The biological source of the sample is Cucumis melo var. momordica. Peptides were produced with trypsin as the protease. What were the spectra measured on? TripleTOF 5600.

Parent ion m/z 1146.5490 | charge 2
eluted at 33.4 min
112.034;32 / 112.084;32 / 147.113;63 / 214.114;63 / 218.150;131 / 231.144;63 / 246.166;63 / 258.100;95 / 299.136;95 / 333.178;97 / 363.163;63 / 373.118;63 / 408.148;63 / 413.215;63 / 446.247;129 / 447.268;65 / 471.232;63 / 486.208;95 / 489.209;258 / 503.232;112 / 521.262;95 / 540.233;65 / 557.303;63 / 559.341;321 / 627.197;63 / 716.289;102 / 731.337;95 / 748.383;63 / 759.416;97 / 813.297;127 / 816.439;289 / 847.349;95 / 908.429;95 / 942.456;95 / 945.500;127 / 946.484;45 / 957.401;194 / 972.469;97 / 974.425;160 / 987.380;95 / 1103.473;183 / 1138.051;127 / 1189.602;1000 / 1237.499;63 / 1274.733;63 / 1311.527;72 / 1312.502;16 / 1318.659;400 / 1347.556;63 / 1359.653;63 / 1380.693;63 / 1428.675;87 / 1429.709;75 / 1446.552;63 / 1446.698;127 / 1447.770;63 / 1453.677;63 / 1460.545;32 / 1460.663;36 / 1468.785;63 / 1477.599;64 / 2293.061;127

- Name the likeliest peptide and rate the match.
  VNQM(ox)IEDQEPFEGEALLDAK, 90%

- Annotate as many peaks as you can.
  1189.602  y11
1318.659  y12
559.341  y5
816.439  y8
489.209  b4
957.401  b8-NH3
1103.473  b9
974.425  b8
218.150  y2
945.500  y9
1446.698  y13
333.178  y3
759.416  y7
731.337  b6
1428.675  y13-H2O
1429.709  y13-NH3
147.113  y1